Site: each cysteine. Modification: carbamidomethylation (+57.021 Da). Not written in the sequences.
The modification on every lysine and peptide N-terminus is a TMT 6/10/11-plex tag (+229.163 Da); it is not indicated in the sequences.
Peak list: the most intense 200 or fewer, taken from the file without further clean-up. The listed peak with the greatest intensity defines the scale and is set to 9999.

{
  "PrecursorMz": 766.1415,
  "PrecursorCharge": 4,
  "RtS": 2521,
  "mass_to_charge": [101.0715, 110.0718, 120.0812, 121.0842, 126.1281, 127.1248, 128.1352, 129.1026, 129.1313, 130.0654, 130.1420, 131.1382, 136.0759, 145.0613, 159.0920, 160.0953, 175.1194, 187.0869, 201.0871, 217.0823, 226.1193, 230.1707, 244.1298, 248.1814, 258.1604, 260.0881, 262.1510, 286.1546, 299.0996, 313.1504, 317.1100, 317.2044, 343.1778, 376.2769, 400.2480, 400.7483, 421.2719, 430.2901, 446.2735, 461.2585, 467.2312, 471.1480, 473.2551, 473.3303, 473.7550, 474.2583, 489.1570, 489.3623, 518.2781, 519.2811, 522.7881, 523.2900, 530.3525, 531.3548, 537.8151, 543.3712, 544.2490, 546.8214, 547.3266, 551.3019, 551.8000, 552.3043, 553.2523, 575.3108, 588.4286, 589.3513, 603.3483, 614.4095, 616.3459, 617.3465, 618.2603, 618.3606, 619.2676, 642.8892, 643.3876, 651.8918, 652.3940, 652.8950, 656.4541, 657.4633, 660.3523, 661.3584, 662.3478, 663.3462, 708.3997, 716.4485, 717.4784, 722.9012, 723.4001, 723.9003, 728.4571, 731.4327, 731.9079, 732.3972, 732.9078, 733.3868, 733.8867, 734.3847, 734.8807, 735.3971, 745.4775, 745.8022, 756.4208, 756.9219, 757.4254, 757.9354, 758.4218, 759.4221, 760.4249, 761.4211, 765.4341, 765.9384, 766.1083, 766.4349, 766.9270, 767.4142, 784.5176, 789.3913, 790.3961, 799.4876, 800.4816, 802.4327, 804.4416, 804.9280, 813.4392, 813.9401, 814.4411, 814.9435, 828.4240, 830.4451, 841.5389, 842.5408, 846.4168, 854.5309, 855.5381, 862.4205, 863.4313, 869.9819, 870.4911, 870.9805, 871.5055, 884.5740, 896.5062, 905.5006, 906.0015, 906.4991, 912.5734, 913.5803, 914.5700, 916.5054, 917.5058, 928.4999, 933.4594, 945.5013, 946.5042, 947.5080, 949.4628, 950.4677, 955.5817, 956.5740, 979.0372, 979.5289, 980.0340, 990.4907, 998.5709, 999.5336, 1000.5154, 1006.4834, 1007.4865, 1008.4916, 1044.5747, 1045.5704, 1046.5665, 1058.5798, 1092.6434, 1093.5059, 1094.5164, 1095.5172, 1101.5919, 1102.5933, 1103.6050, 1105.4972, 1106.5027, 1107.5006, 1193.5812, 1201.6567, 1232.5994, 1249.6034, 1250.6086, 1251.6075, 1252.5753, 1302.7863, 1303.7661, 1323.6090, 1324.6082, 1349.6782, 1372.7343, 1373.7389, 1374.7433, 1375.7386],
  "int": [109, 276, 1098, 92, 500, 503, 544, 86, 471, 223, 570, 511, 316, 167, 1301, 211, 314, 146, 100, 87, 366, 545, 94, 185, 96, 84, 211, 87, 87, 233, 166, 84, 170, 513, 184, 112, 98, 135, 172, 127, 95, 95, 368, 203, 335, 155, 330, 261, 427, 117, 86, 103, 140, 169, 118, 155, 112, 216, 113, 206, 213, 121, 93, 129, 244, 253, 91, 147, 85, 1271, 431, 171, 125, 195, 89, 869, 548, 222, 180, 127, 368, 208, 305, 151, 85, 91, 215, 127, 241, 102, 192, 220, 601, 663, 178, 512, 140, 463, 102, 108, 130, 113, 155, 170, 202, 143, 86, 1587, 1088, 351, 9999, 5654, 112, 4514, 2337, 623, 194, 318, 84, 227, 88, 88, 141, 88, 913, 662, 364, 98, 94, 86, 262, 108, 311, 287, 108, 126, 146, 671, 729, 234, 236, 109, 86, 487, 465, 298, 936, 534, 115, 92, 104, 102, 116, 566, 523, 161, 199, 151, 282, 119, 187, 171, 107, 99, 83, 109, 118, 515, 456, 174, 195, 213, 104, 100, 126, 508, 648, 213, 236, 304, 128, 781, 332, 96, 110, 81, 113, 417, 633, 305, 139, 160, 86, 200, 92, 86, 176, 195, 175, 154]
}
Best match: GSSGVN(+0.98)GGSGDFALYCPLHTHEVLK
Match confidence: 95%
Formula: C129[13C]8H211N33[15N]2O42S; Theoretical neutral mass: 3060.5381 Da; Mass error: -0.4 ppm; Explained intensity: 29%; Cleavages seen: 19 of 24; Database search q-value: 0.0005; Observed mass: 3060.537 Da; Residues the ladder does not order: G1-S3, N6-G7, G10-D11, P17-L18
Peak assignments: {"617.3465": "b5", "120.0812": "immonium F", "813.4392": "y11++", "651.8918": "y9++", "1105.4972": "b11", "870.4911": "y12++ iso1", "869.9819": "y12++", "813.9401": "y11++ iso1", "731.9079": "y10++", "130.1420": "tag reporter", "652.3940": "y9++ iso1", "230.1707": "whole tag", "128.1352": "tag reporter", "376.2769": "y1", "131.1382": "tag reporter", "127.1248": "tag reporter", "126.1281": "tag reporter", "905.5006": "y13++", "129.1313": "tag reporter", "906.0015": "y13++ iso1", "518.2781": "b4", "226.1193": "int(SGV-H2O)", "814.4411": "y11++ iso2", "1106.5027": "b11 iso1", "789.3913": "b7", "136.0759": "immonium Y", "846.4168": "b8", "906.4991": "y13++ iso2", "854.5309": "y5", "955.5817": "y6", "110.0718": "immonium H", "489.3623": "y2", "589.3513": "a5", "588.4286": "y3", "723.4001": "y10-NH3++", "652.8950": "y9++ iso2", "546.8214": "y7++", "717.4784": "y4", "1323.6090": "b13", "642.8892": "y9-H2O++", "979.0372": "y14++", "317.1100": "int(N(+0.98)GGS)", "1302.7863": "y9", "804.4416": "y11-H2O++", "1252.5753": "b12", "461.2585": "b3", "722.9012": "y10-H2O++", "1092.6434": "y7", "537.8151": "y7-H2O++", "519.2811": "b4 iso1", "933.4594": "b9", "547.3266": "y7++ iso1", "855.5381": "y5 iso1", "723.9003": "y10-NH3++ iso1", "814.9435": "y11++ iso3", "1107.5006": "b11 iso2", "244.1298": "int(SGV)", "121.0842": "immonium F iso1", "1324.6082": "b13 iso1", "643.3876": "y9-H2O++ iso1", "804.9280": "y11-NH3++", "896.5062": "y13-H2O++", "790.3961": "b7 iso1", "260.0881": "int(SGD)"}

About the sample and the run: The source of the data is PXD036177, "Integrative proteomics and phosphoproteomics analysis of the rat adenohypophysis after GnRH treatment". Taxon: Rattus norvegicus. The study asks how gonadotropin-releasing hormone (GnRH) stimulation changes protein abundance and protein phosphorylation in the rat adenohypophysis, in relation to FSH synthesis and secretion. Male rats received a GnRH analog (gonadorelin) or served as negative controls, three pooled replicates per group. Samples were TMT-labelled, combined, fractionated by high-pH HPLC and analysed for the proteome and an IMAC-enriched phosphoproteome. Experimental condition: material: adenohypophysis; multiplexed conditions: negative control and GnRH (gonadorelin) treated. Protein digestion was performed with trypsin. Setup: Q Exactive HF, HCD.